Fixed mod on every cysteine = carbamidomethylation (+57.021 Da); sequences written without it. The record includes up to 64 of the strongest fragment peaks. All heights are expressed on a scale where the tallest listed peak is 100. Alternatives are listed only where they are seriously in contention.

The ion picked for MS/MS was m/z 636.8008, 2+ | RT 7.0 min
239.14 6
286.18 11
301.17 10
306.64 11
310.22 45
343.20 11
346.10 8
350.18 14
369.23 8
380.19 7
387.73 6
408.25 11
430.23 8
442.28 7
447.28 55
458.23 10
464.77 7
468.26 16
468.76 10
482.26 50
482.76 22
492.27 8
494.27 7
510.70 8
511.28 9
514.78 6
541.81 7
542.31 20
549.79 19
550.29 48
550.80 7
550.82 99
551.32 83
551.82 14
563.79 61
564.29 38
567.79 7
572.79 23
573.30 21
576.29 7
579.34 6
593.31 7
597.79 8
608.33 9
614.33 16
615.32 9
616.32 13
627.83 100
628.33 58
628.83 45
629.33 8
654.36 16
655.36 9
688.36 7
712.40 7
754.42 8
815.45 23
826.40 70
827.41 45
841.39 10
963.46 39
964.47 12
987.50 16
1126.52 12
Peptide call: GDIGDRPDHYK
Probability: 99%
Not ruled out: -
Modifications: none
Chemical formula: C54H81N17O19
Precursor error: -1.9 ppm
Explained intensity: 51%
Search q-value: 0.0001
Species: Saccharomyces cerevisiae
Precursor neutral mass: 1271.587 Da
Order not fixed by the main ion series: P7-D8
Peak labels:
239.14 6 unknown
286.18 11 b3
301.17 10 unknown
306.64 11 unknown
310.22 45 y2
343.20 11 b4
346.10 8 unknown
350.18 14 unknown
369.23 8 unknown
380.19 7 unknown
387.73 6 unknown
408.25 11 y6++
430.23 8 unknown
442.28 7 unknown
447.28 55 y3
458.23 10 b5
464.77 7 unknown
468.26 16 unknown
468.76 10 unknown
482.26 50 b9++
482.76 22 unknown
492.27 8 unknown
494.27 7 y8++
510.70 8 unknown
511.28 9 unknown
514.78 6 unknown
541.81 7 y9-H2O++
542.31 20 unknown
549.79 19 unknown
550.29 48 unknown
550.80 7 unknown
550.82 99 y9++
551.32 83 unknown
551.82 14 unknown
563.79 61 b10++
564.29 38 unknown
567.79 7 unknown
572.79 23 unknown
573.30 21 unknown
576.29 7 unknown
579.34 6 unknown
593.31 7 unknown
597.79 8 unknown
608.33 9 y10++
614.33 16 b6
615.32 9 unknown
616.32 13 unknown
627.83 100 precursor-H2O++
628.33 58 unknown
628.83 45 unknown
629.33 8 unknown
654.36 16 unknown
655.36 9 unknown
688.36 7 unknown
712.40 7 unknown
754.42 8 unknown
815.45 23 y6
826.40 70 b8
827.41 45 b8 13C
841.39 10 unknown
963.46 39 b9
964.47 12 b9 13C
987.50 16 y8
1126.52 12 b10

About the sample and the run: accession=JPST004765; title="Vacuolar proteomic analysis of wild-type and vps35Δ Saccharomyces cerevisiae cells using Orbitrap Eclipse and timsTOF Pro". Organism of origin: Saccharomyces cerevisiae. The sample: strain: BY4741; material: isolated vacuoles; genotype: vps35 deletion; time: stationary phase. Protein digestion was performed with trypsin. Expect fragment mass errors of up to 0.5 m/z.